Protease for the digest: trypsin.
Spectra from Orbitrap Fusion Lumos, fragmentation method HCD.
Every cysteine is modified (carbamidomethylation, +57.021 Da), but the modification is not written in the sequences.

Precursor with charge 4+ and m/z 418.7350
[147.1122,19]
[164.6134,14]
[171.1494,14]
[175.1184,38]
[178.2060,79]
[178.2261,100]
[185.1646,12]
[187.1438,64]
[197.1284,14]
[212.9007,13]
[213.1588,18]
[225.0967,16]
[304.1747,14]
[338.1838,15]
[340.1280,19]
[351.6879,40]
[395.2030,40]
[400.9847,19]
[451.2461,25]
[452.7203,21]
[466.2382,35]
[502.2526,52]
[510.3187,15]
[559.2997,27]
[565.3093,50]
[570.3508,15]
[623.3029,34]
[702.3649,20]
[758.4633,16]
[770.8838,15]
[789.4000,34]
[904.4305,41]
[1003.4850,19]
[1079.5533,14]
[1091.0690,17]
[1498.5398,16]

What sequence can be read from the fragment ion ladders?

At charge 4+, a precursor m/z of 418.7350 gives a neutral mass of 1670.911 Da.

The y ladder begins at 19.018 (water plus a proton) and is read from the C-terminus:
y1 175.1184: +156.1006 = R
y2 338.1838: +163.0654 = Y
y3 466.2382: +128.0544 = Q
y4 565.3093: +99.0711 = V
y5 702.3649: +137.0556 = H
y6 789.4000: +87.0351 = S
y7 904.4305: +115.0305 = D
y8 1003.4850: +99.0545 = V
Subtracting the last y ion from MH+: 668.43 = a stretch that the mass alone does not identify

What the steps support is <668.43>VDSHVQYR; they leave the rest open.

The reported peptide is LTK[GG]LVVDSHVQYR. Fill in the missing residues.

The gap of 668.43 is LTK[GG]LV, calculated 668.422.
The whole peptide comes to 1670.910 Da, against 1670.911 measured.

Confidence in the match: 99%
Ions assigned:
| m/z | ion |
|---|---|
| 175.1184 | y(1) |
| 338.1838 | y(2) |
| 466.2382 | y(3) |
| 565.3093 | y(4) |
| 702.3649 | y(5) |
| 351.6879 | y(5)++ |
| 789.4000 | y(6) |
| 395.2030 | y(6)++ |
| 904.4305 | y(7) |
| 452.7203 | y(7)++ |
| 1003.4850 | y(8) |
| 502.2526 | y(8)++ |
| 570.3508 | b(4) |
| 197.1284 | b(2)-H2O |
| 187.1438 | a(2) |
| 185.1646 | int LV-CO |
| 213.1588 | int LV |
| 225.0967 | int SH |
| 340.1280 | int DSH |